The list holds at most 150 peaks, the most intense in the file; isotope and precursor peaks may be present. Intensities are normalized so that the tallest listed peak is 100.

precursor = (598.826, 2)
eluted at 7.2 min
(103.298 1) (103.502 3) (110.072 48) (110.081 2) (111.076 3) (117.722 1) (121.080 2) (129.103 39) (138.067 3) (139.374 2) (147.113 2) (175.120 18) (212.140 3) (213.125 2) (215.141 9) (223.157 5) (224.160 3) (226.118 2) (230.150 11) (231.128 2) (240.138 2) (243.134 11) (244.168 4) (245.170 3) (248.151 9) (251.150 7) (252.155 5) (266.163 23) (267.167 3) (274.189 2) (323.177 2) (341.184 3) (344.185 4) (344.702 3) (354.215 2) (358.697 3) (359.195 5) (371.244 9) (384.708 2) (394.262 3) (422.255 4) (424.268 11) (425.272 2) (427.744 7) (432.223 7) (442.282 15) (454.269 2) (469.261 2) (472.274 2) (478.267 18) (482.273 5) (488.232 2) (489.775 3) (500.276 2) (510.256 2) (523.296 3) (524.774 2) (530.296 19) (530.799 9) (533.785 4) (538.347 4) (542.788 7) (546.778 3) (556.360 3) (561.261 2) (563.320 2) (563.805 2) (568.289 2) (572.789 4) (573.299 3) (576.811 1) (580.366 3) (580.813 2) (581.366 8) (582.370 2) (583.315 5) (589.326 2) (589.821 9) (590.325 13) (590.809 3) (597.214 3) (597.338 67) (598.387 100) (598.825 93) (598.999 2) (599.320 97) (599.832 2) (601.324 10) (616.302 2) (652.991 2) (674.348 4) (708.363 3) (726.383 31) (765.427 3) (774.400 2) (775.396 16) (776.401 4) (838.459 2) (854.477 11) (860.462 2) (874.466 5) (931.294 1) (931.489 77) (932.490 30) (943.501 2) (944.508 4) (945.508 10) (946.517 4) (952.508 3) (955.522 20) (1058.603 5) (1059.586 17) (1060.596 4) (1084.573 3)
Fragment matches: y4+ (432.223), y5+ (561.261), y6+ (674.348), y7+ (775.396), y8+ (874.466), y9+ (931.489), y10+ (1059.586), y10++ (530.296), b2+ (266.163), b3+ (323.177), b4+ (422.255), b5+ (523.296), b7+ (765.427), b9++ (489.775), b2-H2O+ (248.151), prec-H2O++ (589.821), prec++ (598.825), immonium H (110.072), immonium H 13C (111.076), b2+ 13C (267.167), y10++ 13C (530.799), prec-H2O++ 13C (590.325), y7+ 13C (776.401), y9+ 13C (932.490), y10+ 13C (1060.596)
Proposed peptide: HKGVTLEGREA (prob. 99%)
Chemical formula: C50H85N17O17
Share of listed intensity explained: 37%
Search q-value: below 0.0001
Source protein: Fumarate hydratase (DEACI_0125, A0A8S0W653)
Residues: 275-285
Taxon: Acididesulfobacillus acetoxydans
Further peaks fit a co-eluting peptide: LETKEPEPVR/2 at m/z 599.33, with y1+ (175.120), b2+ (243.134), y2+ (274.189), b3+ (344.185), y3+ (371.244), b4+ (472.274), y5+ (597.338), b5+ (601.324), y6+ (726.383), y7+ (854.477), y8+ (955.522), y9+ (1084.573)

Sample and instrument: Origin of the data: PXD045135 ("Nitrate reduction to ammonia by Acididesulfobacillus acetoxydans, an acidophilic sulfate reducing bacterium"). The material is from Acididesulfobacillus acetoxydans. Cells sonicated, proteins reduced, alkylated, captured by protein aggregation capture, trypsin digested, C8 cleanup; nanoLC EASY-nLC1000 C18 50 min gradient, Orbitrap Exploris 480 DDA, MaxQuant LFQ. Recorded for this sample: strain: DSM 29876; material: cells; medium: anoxic basal medium with glycerol and yeast extract; time: mid-exponential phase; treatment: sulfate as electron acceptor (20 mM sulfate). Protein digestion was performed with trypsin. MS/MS on Orbitrap Exploris 480, fragmentation by HCD.